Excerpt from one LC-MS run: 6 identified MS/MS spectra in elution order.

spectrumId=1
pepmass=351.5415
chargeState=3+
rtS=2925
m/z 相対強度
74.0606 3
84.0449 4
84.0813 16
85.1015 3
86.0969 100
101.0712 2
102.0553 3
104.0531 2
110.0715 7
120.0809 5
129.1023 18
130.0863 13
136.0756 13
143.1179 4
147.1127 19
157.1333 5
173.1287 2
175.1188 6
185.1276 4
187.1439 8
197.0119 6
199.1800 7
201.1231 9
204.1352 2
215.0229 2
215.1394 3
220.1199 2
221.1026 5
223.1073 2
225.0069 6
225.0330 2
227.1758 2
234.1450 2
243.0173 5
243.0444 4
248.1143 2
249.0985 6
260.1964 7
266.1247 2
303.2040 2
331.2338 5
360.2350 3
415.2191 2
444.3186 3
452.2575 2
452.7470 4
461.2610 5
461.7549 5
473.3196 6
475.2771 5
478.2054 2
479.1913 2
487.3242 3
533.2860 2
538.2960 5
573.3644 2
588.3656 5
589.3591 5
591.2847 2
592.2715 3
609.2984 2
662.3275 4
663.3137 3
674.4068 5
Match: LQHTELALK
Posterior probability: 99%
Bonds covered: 6 of 8
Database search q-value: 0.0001
Explained peaks:
y1++: 74.06
immonium E-H2O: 84.04
immonium K-NH3: 84.08
immonium L/I: 86.10
immonium Q: 101.07
immonium E: 102.06
immonium H: 110.07
y1-H2O: 129.10
y1-NH3: 130.09
y1: 147.11
internal LA-CO: 157.13
internal LA: 185.13
y2: 260.20
internal QH: 266.12
y3: 331.23
internal TELA: 415.22
y4: 444.32
y8-H2O++: 461.26
y8-NH3++: 461.75
y5: 573.36
b5-H2O: 591.28
b5-NH3: 592.27
b5: 609.30
y6: 674.41

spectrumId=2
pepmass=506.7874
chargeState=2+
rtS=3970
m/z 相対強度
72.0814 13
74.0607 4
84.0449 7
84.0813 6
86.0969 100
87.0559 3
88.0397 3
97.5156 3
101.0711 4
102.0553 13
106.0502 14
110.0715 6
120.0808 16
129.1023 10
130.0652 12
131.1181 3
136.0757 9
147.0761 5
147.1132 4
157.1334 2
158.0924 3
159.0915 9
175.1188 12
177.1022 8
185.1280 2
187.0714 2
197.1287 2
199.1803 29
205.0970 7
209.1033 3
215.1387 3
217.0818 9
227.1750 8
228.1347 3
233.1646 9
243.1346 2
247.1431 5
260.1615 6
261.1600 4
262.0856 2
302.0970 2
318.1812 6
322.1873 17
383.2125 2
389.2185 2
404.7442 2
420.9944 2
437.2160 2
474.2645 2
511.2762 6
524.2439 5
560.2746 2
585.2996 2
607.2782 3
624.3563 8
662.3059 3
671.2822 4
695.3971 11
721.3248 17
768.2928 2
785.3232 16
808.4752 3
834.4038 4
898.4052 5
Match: GFLAIQAHR
Posterior probability: 99%
Bonds covered: 6 of 8
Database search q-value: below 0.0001
Explained peaks:
immonium Q-NH3: 84.04
immonium L/I: 86.10
immonium Q: 101.07
immonium H: 110.07
immonium F: 120.08
y1-NH3: 158.09
y1: 175.12
a2: 177.10
b2: 205.10
b3: 318.18
y3: 383.21
b4: 389.22
y7++: 404.74
y4: 511.28
y5: 624.36
y6: 695.40
y7: 808.48

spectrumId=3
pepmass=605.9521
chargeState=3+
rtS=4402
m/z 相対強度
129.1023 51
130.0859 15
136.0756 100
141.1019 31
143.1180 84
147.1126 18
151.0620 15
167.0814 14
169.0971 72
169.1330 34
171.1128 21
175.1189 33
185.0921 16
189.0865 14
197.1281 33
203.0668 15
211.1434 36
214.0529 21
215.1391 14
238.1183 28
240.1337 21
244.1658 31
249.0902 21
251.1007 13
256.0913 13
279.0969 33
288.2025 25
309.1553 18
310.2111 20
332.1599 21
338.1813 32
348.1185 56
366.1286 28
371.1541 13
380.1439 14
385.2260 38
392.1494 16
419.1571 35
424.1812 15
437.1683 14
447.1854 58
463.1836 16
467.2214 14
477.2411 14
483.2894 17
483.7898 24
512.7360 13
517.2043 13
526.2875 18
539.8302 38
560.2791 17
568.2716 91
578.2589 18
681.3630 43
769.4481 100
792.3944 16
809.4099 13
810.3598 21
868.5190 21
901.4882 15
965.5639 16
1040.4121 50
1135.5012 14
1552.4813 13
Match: TM[Oxidation]ADKLTDDQITEYR
Posterior probability: 99%
Bonds covered: 7 of 14
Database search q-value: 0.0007
Explained peaks:
immonium Y: 136.08
y1: 175.12
b2-CH4SO: 185.09
b2: 249.09
y2: 338.18
b4-CH4SO: 371.15
y3: 467.22
y4: 568.27
y5: 681.36
y6-NH3: 792.39
y6: 809.41
b10: 1135.50

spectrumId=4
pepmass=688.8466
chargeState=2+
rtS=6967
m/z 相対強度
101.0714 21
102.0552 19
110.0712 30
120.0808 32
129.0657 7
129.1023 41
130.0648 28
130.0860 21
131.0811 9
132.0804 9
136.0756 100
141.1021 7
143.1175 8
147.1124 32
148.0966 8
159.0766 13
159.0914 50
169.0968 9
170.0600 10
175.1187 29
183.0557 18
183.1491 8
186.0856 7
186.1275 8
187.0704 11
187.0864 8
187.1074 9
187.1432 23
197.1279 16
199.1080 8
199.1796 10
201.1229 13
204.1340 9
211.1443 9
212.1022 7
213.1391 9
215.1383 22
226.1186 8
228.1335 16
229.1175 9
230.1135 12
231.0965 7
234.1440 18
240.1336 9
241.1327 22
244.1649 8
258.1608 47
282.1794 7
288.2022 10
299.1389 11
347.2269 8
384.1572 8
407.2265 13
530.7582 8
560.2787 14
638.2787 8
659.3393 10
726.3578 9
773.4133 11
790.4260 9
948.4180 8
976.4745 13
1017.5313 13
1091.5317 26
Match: WVDWQTDVLSK
Posterior probability: 99%
Bonds covered: 5 of 10
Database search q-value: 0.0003
Explained peaks:
immonium Q: 101.07
y1-H2O: 129.10
y1-NH3: 130.09
y1: 147.11
immonium W: 159.09
y2: 234.14
a2: 258.16
y3: 347.23
y7: 790.43
y9: 1091.53

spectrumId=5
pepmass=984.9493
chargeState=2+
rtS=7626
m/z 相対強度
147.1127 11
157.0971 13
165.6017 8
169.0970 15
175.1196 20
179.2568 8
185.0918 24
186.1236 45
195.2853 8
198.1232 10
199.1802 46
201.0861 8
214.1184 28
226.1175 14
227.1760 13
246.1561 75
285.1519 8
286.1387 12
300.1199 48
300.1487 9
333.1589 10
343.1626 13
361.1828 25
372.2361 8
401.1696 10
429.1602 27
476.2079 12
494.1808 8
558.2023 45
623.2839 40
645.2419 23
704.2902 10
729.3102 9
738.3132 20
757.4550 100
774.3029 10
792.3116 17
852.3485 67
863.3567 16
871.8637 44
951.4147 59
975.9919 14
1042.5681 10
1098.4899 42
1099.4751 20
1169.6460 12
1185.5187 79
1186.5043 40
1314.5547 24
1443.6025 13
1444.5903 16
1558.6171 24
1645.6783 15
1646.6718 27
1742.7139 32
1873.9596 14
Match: LLPSDEESFVNDFDDAR
Posterior probability: 99%
Bonds covered: 15 of 16
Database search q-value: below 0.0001
Source protein: Amino acid transporter AVT6E (AVT6E, Q9M8L9)
Location: 29-45
Explained peaks:
internal PS-CO: 157.10
y1: 175.12
internal PS: 185.09
internal VN-CO: 186.12
a2: 199.18
internal VN: 214.12
b2: 227.18
y2: 246.16
internal PSD: 300.12
y3: 361.18
internal PSDE: 429.16
y4: 476.21
internal PSDEE: 558.20
y5: 623.28
y6: 738.31
y7: 852.35
y15-NH3++: 863.36
y15++: 871.86
y8: 951.41
y9: 1098.49
y10: 1185.52
y11: 1314.55
y12: 1443.60
y13: 1558.62
y14: 1645.68
y14 M+1: 1646.67
y15: 1742.71

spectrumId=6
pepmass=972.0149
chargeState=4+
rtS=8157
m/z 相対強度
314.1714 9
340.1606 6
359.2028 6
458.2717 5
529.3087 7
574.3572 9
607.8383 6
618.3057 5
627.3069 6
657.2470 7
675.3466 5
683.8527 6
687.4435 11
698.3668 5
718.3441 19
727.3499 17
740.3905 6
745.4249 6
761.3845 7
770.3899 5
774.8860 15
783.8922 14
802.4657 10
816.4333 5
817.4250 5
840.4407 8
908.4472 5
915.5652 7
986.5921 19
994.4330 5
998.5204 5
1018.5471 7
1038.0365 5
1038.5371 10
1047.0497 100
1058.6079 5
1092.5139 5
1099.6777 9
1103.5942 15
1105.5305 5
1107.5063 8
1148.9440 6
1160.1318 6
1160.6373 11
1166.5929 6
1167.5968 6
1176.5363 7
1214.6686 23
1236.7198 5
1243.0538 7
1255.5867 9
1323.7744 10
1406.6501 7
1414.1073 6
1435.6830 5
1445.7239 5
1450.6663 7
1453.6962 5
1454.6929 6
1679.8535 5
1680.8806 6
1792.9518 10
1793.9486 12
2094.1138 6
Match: AEIQGNLEERDPTILLPNQSDDISHLALDIGGSLIK
Posterior probability: 90%
Bonds covered: 16 of 35
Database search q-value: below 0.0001
Explained peaks:
b3: 314.17
internal PNQ: 340.16
y9++: 458.27
y6: 574.36
internal PNQSDD: 657.25
y7: 687.44
y20+++: 698.37
b13-H2O++: 718.34
b13++: 727.35
b14-H2O++: 774.89
b14++: 783.89
y8: 802.47
b15++: 840.44
y9: 915.57
y10: 986.59
y19++: 998.52
y20-H2O++: 1038.04
y20-NH3++: 1038.54
y20++: 1047.05
y11: 1099.68
y21++: 1103.59
y22++: 1160.13
y22++ M+1: 1160.64
b21++: 1167.60
y12: 1236.72
b11: 1255.59
y13: 1323.77
b13-H2O: 1435.68
b13: 1453.70
b13 M+1: 1454.69
b15: 1679.85
b16: 1792.95
b16 M+1: 1793.95

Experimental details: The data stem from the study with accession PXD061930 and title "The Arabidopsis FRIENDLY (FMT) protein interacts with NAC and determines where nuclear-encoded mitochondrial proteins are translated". Source organism: Arabidopsis thaliana. The sample: material: seedlings; time: 8 days growth, 6 h biotin labelling; medium: liquid medium; extract: streptavidin-purified biotinylated proteins, on-bead trypsin digest. The protein sample was treated with trypsin for digestion. MS instrument: Q Exactive Plus.